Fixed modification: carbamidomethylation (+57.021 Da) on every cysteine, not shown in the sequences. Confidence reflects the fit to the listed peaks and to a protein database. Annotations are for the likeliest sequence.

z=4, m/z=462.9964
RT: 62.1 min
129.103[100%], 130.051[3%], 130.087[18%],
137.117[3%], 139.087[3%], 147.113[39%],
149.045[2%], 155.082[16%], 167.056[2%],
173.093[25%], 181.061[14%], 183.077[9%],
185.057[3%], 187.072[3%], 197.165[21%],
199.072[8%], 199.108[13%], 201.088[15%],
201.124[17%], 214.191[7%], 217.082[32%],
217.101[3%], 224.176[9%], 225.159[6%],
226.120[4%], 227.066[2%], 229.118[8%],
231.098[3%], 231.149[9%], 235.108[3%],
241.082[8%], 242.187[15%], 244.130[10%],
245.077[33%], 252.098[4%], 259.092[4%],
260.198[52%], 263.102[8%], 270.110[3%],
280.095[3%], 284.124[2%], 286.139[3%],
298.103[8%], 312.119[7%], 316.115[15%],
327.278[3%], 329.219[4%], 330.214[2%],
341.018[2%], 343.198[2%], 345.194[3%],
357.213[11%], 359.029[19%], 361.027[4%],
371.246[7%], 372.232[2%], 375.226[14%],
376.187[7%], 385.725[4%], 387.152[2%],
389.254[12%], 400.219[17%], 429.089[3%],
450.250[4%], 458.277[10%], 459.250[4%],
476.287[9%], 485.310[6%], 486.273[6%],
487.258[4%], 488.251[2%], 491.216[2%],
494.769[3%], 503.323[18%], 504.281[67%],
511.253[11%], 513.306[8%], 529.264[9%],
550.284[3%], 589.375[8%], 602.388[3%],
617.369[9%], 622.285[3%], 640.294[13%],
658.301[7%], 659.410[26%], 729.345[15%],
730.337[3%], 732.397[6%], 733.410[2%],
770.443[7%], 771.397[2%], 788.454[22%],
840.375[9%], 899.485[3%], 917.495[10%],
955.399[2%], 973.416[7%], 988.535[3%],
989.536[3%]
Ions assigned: y_1-18 129.103, b_4 504.281, y_2 260.198, y_1 147.113, DE internal 245.077, DE-28 internal 217.082, y_6 659.410, EA-28 internal 173.093, y_7 788.454, y_1-17 130.087, y_4 503.323, DI-28 internal 201.124, GVKD internal 400.219, b_2 242.187, EA internal 201.088, DEA internal 316.115, y_3 375.226, b_3 389.254, y_3-18 357.213, b_4-17^2 244.130, y_8 917.495, b_5 617.369, b_2-18 224.176, EA-18 internal 183.077, a_4 476.287, a_5 589.375, FD internal 263.102, DEA-18 internal 298.103, EE-18 internal 241.082, DI internal 229.118, y_7-18 770.443, a_2 214.191, IFD internal 376.187, b_3-18 371.246, y_4-18 485.310, b_6 732.397, b_4-18 486.273, b_2-17 225.159, y_8^2 459.250, EE internal 259.092, y_8-18^2 450.250, b_4-17 487.258, y_7-18^2 385.725, y_9^2 494.769, y_8-18 899.485, FD-28 internal 235.108, EE-28 internal 231.098, y_5 602.388, y_9 iso1 989.536, EGV internal 286.139, y_9 988.535, y_10-18^2 550.284, EG internal 187.072, FDID internal 491.216, b_3-17 372.232, y_6^2 330.214, VKD internal 343.198, AEEG internal 387.152, DE-18 internal 227.066
Proposed sequence: KIFDIDEAEEGVKDLK
Confidence: 0.99
Mods: none
Elemental formula: C82H133N19O29
Theoretical neutral mass: 1847.9517 Da
Error: +2.6 ppm
Backbone bonds with an ion: 14 of 15
Protein's organism: Homo sapiens
Neutral mass: 1847.956 Da
Residues whose order the peaks leave open: K1-I2

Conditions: This one is from Homo sapiens. Sample details: material: cultured colon cancer cells; method: Q Exactive LC-MS/MS. Proteolysis: trypsin. Fragmentation type: HCD.